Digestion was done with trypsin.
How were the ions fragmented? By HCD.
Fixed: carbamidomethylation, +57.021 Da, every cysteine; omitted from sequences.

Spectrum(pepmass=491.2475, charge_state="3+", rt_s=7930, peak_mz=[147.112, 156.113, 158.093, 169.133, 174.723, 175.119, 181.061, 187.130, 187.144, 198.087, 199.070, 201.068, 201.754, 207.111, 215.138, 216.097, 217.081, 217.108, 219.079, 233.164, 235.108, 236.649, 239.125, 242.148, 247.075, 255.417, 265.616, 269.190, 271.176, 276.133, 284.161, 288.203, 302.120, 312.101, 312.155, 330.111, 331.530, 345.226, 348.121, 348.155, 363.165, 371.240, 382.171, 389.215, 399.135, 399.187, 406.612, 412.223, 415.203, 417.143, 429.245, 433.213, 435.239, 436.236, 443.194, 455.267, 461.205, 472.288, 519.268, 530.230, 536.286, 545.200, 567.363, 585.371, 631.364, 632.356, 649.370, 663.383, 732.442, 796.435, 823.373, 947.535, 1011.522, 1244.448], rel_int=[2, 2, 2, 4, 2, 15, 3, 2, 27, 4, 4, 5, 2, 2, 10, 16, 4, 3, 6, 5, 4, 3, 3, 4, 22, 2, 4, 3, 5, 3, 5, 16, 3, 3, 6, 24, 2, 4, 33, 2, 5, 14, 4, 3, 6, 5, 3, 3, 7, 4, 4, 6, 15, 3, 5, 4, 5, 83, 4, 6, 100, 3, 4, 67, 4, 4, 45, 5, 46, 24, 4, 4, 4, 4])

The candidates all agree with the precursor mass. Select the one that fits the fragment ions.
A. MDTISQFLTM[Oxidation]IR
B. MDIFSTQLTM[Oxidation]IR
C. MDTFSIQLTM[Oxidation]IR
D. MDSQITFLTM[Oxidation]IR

The answer is A.

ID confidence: very strong, 99%
Peak identities:
* 536.286 = y4
* 472.288 = y4-CH4SO
* 585.371 = y5-CH4SO
* 732.442 = y6-CH4SO
* 649.370 = y5
* 348.121 = b3
* 187.144 = int TI-CO
* 330.111 = b3-H2O
* 796.435 = y6
* 247.075 = b2
* 216.097 = int SQ
* 288.203 = y2
* 175.119 = y1
* 435.239 = y3
* 371.240 = y3-CH4SO
* 215.138 = int TI
* 433.213 = a4
* 530.230 = b5-H2O
* 219.079 = a2
* 271.176 = y2-NH3
* 461.205 = b4
* 443.194 = b4-H2O
* 363.165 = int SQF
* 198.087 = int SQ-H2O
* 217.081 = int DT
* 199.070 = int DT-H2O
* 519.268 = y4-NH3
* 947.535 = y8-CH4SO
* 823.373 = b7
* 631.364 = y5-H2O
* 1011.522 = y8
* 276.133 = int QF
* 389.215 = int QFL
* 158.093 = y1-NH3